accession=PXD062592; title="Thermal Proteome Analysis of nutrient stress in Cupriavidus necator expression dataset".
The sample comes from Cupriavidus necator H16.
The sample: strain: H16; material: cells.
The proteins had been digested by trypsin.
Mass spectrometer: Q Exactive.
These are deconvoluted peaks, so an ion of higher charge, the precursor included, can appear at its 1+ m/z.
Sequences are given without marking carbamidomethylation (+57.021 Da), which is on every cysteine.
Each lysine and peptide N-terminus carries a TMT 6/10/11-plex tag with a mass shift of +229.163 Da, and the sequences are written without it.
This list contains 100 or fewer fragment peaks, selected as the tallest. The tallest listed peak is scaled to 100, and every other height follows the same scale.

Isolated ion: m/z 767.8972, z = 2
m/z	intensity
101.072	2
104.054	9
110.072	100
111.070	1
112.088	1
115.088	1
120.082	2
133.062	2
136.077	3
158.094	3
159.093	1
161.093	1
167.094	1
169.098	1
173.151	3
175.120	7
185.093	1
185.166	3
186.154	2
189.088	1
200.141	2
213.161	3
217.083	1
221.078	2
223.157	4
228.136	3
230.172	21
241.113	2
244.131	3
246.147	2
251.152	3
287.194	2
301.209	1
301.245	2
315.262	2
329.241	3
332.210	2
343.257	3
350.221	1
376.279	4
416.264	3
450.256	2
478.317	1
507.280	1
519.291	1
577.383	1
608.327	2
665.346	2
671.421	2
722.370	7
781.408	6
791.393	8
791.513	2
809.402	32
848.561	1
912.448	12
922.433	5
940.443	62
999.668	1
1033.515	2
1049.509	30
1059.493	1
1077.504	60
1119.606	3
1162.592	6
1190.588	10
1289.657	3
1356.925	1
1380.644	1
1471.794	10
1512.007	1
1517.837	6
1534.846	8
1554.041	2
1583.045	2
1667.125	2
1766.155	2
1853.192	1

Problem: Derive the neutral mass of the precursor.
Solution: Result 1533.780 Da; calc: (m/z − 1.00728) × 2.

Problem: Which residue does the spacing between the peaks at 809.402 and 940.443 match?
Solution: The gap equals 131.041 and corresponds to methionine (M), which has a residue mass of 131.040.

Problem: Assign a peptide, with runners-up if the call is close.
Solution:
- GYGTGGSMHIVIN, 99%

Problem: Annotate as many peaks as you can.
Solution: 104.05: imm(M), 110.07: imm(H), 133.06: y(1), 136.08: imm(Y), 185.17: IV-28 internal, 213.16: IV internal, 223.16: HI-28 internal, 228.14: y(2)-18, 230.17: intact tag, 246.15: y(2), 251.15: HI internal, 287.19: b(1), 350.22: HIV internal, 450.26: b(2), 507.28: b(3), 608.33: b(4), 665.35: b(5), 722.37: b(6), 781.41: a(7), 791.39: b(7)-18, 809.40: b(7), 912.45: a(8), 922.43: b(8)-18, 940.44: b(8), 1049.51: a(9), 1059.49: b(9)-18, 1077.50: b(9), 1162.59: a(10), 1190.59: b(10), 1289.66: b(11)

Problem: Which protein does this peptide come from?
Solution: 2-oxoglutarate dehydrogenase E1 component (odhA, Q59106), residues 381 to 393.